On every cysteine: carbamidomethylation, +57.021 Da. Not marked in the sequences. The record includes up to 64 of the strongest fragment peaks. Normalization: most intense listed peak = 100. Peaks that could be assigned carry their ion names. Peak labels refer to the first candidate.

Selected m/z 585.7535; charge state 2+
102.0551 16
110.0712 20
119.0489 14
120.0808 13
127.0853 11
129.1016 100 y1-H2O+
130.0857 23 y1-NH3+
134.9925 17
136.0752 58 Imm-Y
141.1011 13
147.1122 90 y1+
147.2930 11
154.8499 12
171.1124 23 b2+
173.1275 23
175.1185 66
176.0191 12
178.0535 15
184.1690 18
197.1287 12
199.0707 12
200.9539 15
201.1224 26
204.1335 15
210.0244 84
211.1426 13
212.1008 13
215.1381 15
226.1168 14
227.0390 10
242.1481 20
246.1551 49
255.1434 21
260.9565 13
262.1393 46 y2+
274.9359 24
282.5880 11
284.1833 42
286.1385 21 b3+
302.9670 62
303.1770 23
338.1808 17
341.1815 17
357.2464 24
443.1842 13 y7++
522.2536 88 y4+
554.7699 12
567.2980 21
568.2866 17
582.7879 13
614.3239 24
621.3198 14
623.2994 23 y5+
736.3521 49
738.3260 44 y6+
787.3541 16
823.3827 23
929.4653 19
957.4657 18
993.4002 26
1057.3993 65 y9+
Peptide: LGDM[Oxidation]DTPYDK
Chance of being right: 99%
Modifications: oxidation on M4
Calculated mass: 1169.4911 Da
Error: +1.2 ppm
Explained intensity: 36%
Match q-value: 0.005
Source protein: Myb domain-containing protein (DDB_G0278179, Q54YL9)
Protein positions: 210-219
Protein's organism: Dictyostelium discoideum
Stretches of unproven order: P7-Y8

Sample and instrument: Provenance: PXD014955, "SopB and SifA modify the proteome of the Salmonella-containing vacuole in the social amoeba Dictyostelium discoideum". Species in the dataset: Dictyostelium discoideum and Salmonella enterica subsp. enterica serovar Typhimurium str. 14028S. Protease for the digest: trypsin. These are HCD spectra acquired on Q Exactive.